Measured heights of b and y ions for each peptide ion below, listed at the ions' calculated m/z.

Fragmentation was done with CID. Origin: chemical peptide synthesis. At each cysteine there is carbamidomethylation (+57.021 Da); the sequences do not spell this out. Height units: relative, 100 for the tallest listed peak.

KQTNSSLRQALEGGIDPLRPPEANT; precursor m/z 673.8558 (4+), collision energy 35
234.108  0.8 [y2]
257.161  0.3 [b2]
280.145  0.1 [b5++]
305.146  0.4 [y3]
305.838  0.1 [b8+++]
348.525  0.4 [b9+++]
358.208  0.5 [b3]
372.204  0.2 [b10+++]
380.203  0.3 [b7++]
434.188  0.5 [y4]
449.243  0.2 [y8++]
452.913  1.8 [b12+++]
458.254  3.8 [b8++]
471.920  3.0 [b13+++]
472.251  3.0 [b4]
490.927  3.5 [b14+++]
497.769  6.7 [y9++]
522.283  0.8 [b9++]
528.622  2.1 [b15+++]
531.241  1.0 [y5]
555.283  6.0 [y10++]
557.802  2.3 [b10++]
559.283  1.1 [b5]
566.964  9.1 [b16+++]
599.315  8.1 [b17+++]
614.344  6.9 [b11++]
628.294  17.2 [y6]
637.009  7.6 [b18+++]
640.336  2.6 [y12++]
645.341  7.2 [y18+++]
646.315  5.7 [b6]
678.865  7.2 [b12++]
689.043  31.9 [b19+++]
707.376  2.2 [b13++]
721.394  3.0 [b20+++]
733.368  0.8 [y14++]
735.887  15.7 [b14++]
741.057  2.9 [y21+++]
753.745  2.4 [b21+++]
759.400  0.9 [b7]
784.395  4.3 [y7]
792.429  20.5 [b15++]
812.754  2.6 [y23+++]
825.428  1.8 [y16++]
849.942  100.0 [b16++]
855.440  2.0 [y24+++]
858.453  16.9 [b24+++]
889.458  1.6 [y17++]
897.479  1.4 [y8]
898.469  3.4 [b17++]
915.501  1.5 [b8]
955.010  2.7 [b18++]
967.508  1.9 [y18++]
994.532  4.4 [y9]
1043.559  0.1 [b9]
1067.566  0.1 [y20++]
1081.587  0.6 [b20++]
1109.559  1.3 [y10]
1114.596  0.1 [b10]
1218.628  0.5 [y23++]
1227.680  0.3 [b11]
1279.664  0.2 [y12]

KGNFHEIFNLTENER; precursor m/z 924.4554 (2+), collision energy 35
300.167  1.6 [b3]
304.162  1.8 [y2]
418.204  13.9 [y3]
438.215  1.5 [y7++]
447.235  5.5 [b4]
487.248  0.8 [b8++]
544.270  0.7 [b9++]
547.247  10.7 [y4]
568.291  3.1 [y9++]
584.294  21.6 [b5]
648.295  27.7 [y5]
651.336  1.9 [b11++]
701.341  15.4 [y11++]
713.337  32.3 [b6]
761.379  23.5 [y6]
774.876  3.9 [y12++]
826.421  41.1 [b7]
831.897  15.8 [y13++]
837.400  6.6 [b14++]
860.408  74.5 [y14++]
875.422  41.8 [y7]
973.489  21.1 [b8]
1022.490  100.0 [y8]
1087.532  12.3 [b9]
1135.574  95.9 [y9]
1200.616  21.0 [b10]
1264.617  80.8 [y10]
1301.664  7.7 [b11]
1401.676  51.4 [y11]
1430.706  17.6 [b12]
1544.749  1.6 [b13]
1548.744  10.4 [y12]
1662.787  2.1 [y13]
1673.792  11.8 [b14]
1719.808  3.0 [y14]

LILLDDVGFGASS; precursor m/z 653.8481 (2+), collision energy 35
193.082  4.4 [y2]
227.175  9.6 [b2]
264.119  1.0 [y3]
321.140  13.6 [y4]
340.259  13.5 [b3]
453.344  13.3 [b4]
468.209  9.1 [y5]
525.230  91.7 [y6]
568.370  28.1 [b5]
624.299  23.6 [y7]
683.397  13.6 [b6]
739.326  26.1 [y8]
782.466  100.0 [b7]
839.487  12.8 [b8]
854.353  26.0 [y9]
967.437  16.7 [y10]
986.556  52.5 [b9]
1043.577  8.2 [b10]
1080.521  14.1 [y11]
1114.614  49.4 [b11]
1193.605  0.3 [y12]
1201.646  6.6 [b12]

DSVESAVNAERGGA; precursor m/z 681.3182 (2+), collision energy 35
203.066  0.7 [b2]
204.098  6.4 [y3]
302.135  4.6 [b3]
360.199  36.1 [y4]
387.199  1.5 [y8++]
422.717  0.5 [y9++]
431.177  14.2 [b4]
466.233  1.1 [y10++]
489.242  38.0 [y5]
518.209  6.9 [b5]
530.755  7.5 [y11++]
560.279  37.1 [y6]
579.773  63.7 [b11++]
580.289  63.7 [y12++]
589.246  26.6 [b6]
608.284  26.3 [b12++]
623.805  9.8 [y13++]
636.794  100.0 [b13++]
674.322  74.5 [y7]
688.315  11.3 [b7]
773.390  74.0 [y8]
802.358  13.3 [b8]
844.427  28.7 [y9]
873.395  26.2 [b9]
931.459  51.4 [y10]
1002.437  23.1 [b10]
1060.502  25.4 [y11]
1158.539  52.5 [b11]
1159.570  23.7 [y12]
1215.560  3.1 [b12]
1246.602  0.1 [y13]
1272.582  0.3 [b13]

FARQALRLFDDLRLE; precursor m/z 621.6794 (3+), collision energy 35
188.111  0.1 [b3++]
209.126  0.1 [y3++]
219.113  0.6 [b2]
252.140  0.1 [b4++]
261.145  2.0 [y2]
265.668  0.1 [y4++]
287.658  0.1 [b5++]
323.182  0.1 [y5++]
375.214  2.6 [b3]
380.695  0.1 [y6++]
417.246  1.4 [y3]
454.230  0.3 [y7++]
478.793  1.0 [b8++]
503.272  1.1 [b4]
510.772  0.2 [y8++]
530.330  100.0 [y4]
552.327  2.8 [b9++]
574.310  6.9 [b5]
588.822  0.8 [y9++]
609.841  17.8 [b10++]
645.357  23.0 [y5]
645.364  23.0 [y10++]
680.883  2.6 [y11++]
687.394  3.4 [b6]
723.896  4.5 [b12++]
744.912  7.8 [y12++]
760.384  7.7 [y6]
801.947  1.6 [b13++]
822.963  0.3 [y13++]
843.495  0.3 [b7]
858.481  0.8 [y14++]
858.489  0.8 [b14++]
907.452  5.7 [y7]
956.579  0.2 [b8]
1020.536  4.7 [y8]
1103.647  0.1 [b9]
1176.637  0.1 [y9]
1218.674  0.1 [b10]
1333.701  0.1 [b11]
1360.758  0.1 [y11]
1446.785  0.1 [b12]

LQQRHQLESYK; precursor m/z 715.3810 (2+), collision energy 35
242.150  2.3 [b2]
310.176  10.2 [y2]
332.188  0.3 [b5++]
370.208  1.5 [b3]
384.200  0.8 [y6++]
396.217  12.7 [b6++]
397.208  45.0 [y3]
452.730  17.9 [y7++]
452.759  17.9 [b7++]
517.281  43.5 [b8++]
526.251  44.2 [y4]
526.310  44.2 [b4]
530.780  1.3 [y8++]
560.797  58.9 [b9++]
594.810  11.7 [y9++]
639.335  26.4 [y5]
642.328  31.4 [b10++]
658.839  8.8 [y10++]
663.369  27.1 [b5]
767.393  8.9 [y6]
791.427  35.9 [b6]
904.452  60.7 [y7]
904.511  60.7 [b7]
1033.554  100.0 [b8]
1060.553  7.2 [y8]
1120.586  14.9 [b9]
1188.612  11.0 [y9]
1283.649  15.8 [b10]

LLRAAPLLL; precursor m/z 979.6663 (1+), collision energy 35
358.270  0.2 [y3]
383.277  11.7 [b3]
454.314  5.0 [b4]
455.323  11.5 [y4]
525.351  11.2 [b5]
526.360  3.1 [y5]
597.397  0.4 [y6]
622.404  1.5 [b6]
735.488  10.4 [b7]
753.498  7.8 [y7]
848.572  37.9 [b8]
866.582  100.0 [y8]

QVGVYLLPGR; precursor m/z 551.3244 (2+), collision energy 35
175.119  2.9 [y1]
228.134  11.1 [b2]
232.140  1.2 [y2]
278.184  0.3 [y5++]
285.156  3.6 [b3]
329.193  100.0 [y3]
359.716  2.2 [y6++]
384.224  16.7 [b4]
409.250  0.3 [y7++]
437.761  0.7 [y8++]
442.277  64.2 [y4]
487.295  0.9 [y9++]
547.287  0.1 [b5]
555.361  6.6 [y5]
660.372  11.4 [b6]
718.425  96.0 [y6]
773.456  21.8 [b7]
817.493  4.4 [y7]
870.508  0.3 [b8]
874.515  43.6 [y8]
927.530  0.4 [b9]
973.583  0.5 [y9]

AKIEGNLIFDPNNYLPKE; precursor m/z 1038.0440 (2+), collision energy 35
313.223  0.5 [b3]
373.208  13.4 [y3]
442.266  2.3 [b4]
486.292  4.0 [y4]
499.287  1.0 [b5]
545.264  0.2 [y9++]
551.301  0.4 [b10++]
613.330  1.4 [b6]
618.798  0.1 [y10++]
649.356  1.9 [y5]
675.340  0.2 [y11++]
713.870  0.2 [b13++]
726.414  5.3 [b7]
731.882  0.2 [y12++]
763.398  1.8 [y6]
795.402  1.6 [b14++]
817.415  0.2 [y14++]
839.499  12.5 [b8]
851.944  0.8 [b15++]
877.441  1.0 [y7]
881.936  0.3 [y15++]
900.470  0.6 [b16++]
938.478  1.9 [y16++]
964.517  1.8 [b17++]
974.494  100.0 [y8]
986.567  12.0 [b9]
1002.525  1.3 [y17++]
1089.521  16.1 [y9]
1101.594  79.7 [b10]
1198.647  0.4 [b11]
1236.589  28.9 [y10]
1312.690  1.6 [b12]
1349.674  17.9 [y11]
1426.733  2.3 [b13]
1462.758  4.8 [y12]
1576.801  1.9 [y13]
1589.796  7.2 [b14]
1633.822  9.1 [y14]
1702.880  41.5 [b15]
1762.865  3.6 [y15]
1799.933  0.2 [b16]
1875.949  0.9 [y16]

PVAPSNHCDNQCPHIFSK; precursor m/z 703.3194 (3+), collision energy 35
197.128  0.4 [b2]
234.145  1.4 [y2]
247.652  0.3 [y4++]
268.166  8.5 [b3]
316.182  0.9 [y5++]
352.180  0.7 [b7++]
364.708  1.0 [y6++]
365.218  0.6 [b4]
381.213  6.6 [y3]
432.195  1.3 [b8++]
452.250  0.6 [b5]
489.709  2.0 [b9++]
494.297  2.7 [y4]
508.753  1.4 [y8++]
546.730  2.7 [b10++]
565.774  5.1 [y9++]
610.759  5.2 [b11++]
623.288  1.1 [y10++]
631.356  2.8 [y5]
690.775  6.9 [b12++]
728.409  13.7 [y6]
739.301  0.8 [b13++]
771.832  3.5 [y12++]
807.830  5.6 [b14++]
828.854  3.5 [y13++]
863.383  1.5 [b8]
864.372  11.1 [b15++]
872.370  3.6 [y14++]
888.440  7.1 [y7]
920.896  100.0 [y15++]
937.907  9.1 [b16++]
956.415  76.3 [y16++]
978.410  3.3 [b9]
981.423  3.8 [b17++]
1005.949  13.3 [y17++]
1016.498  1.4 [y8]
1092.453  1.1 [b10]
1130.541  3.1 [y9]
1220.511  0.9 [b11]
1245.568  1.5 [y10]
1380.542  0.6 [b12]
1405.599  1.1 [y11]
1542.658  0.2 [y12]